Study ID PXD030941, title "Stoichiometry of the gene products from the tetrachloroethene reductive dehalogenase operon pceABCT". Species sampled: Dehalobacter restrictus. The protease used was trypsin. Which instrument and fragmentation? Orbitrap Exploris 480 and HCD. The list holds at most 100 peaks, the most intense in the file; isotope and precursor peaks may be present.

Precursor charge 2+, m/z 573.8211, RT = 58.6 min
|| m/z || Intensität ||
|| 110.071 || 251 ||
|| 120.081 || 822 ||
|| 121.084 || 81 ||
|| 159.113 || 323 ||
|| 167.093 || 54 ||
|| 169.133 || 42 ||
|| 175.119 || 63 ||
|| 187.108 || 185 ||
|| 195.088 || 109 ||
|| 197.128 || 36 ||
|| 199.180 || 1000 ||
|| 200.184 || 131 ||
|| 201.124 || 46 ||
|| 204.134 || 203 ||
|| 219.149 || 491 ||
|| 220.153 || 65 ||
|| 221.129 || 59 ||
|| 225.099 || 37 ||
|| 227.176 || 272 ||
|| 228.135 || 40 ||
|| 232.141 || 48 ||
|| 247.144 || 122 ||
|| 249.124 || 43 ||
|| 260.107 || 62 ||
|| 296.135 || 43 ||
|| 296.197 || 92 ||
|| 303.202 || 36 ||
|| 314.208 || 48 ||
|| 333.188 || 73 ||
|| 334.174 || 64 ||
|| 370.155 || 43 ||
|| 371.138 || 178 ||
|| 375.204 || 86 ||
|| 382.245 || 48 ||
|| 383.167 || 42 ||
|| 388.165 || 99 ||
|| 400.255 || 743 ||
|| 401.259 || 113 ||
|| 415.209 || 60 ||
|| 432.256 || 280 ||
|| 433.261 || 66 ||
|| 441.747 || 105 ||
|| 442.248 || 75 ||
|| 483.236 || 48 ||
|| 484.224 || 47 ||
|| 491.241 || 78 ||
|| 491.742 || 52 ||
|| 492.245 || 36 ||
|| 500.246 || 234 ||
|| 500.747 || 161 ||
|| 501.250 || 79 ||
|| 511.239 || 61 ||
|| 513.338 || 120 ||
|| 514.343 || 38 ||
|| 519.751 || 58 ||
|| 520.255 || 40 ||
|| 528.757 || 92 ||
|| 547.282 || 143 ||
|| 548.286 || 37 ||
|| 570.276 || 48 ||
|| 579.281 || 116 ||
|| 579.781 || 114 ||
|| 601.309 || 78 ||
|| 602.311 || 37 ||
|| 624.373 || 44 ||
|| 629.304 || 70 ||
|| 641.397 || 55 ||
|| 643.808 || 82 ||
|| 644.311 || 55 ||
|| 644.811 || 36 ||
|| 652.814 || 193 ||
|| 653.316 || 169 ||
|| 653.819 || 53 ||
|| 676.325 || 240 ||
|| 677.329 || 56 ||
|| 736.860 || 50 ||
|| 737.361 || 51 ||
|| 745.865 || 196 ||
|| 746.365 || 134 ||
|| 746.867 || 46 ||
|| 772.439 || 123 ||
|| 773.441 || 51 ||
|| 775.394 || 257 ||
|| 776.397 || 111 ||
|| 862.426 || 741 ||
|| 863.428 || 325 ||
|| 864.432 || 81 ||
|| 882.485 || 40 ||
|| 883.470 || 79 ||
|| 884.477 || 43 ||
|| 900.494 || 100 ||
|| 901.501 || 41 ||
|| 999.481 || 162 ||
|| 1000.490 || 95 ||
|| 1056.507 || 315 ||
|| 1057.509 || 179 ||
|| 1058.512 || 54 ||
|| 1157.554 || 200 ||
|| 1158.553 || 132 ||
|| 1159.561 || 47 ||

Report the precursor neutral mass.
Neutral mass: 1145.628 Da; formula: (m/z − 1.00728) × 2.

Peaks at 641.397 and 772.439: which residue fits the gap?
For a gap of 131.042, the match is methionine (M), with residue mass 131.040.

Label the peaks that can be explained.
- y2 +GK, 204.134
- y3 +V, 303.202
- y4 +P, 400.255
- y5 +I, 513.338
- y6 +Q, 641.397
- y7 +M, 772.439
- y8 +Q, 900.494
- b2 +FV, 247.144
- b3 +Q, 375.204
- y2-NH3, 187.108
- y4-H2O, 382.245
- y6-NH3, 624.373
- y8-NH3, 883.470
- a2, 219.149
- QMQ internal, 388.165
- QMQI internal, 501.250
- imm(F), 120.081
- imm(F) 13C, 121.084
- a2 13C, 220.153
- y4 13C, 401.259
- y5 13C, 514.343
- y7 13C, 773.441
- y8-NH3 13C, 884.477
- y8 13C, 901.501

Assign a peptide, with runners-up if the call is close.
{"FVQMQIPVGK": 0.99}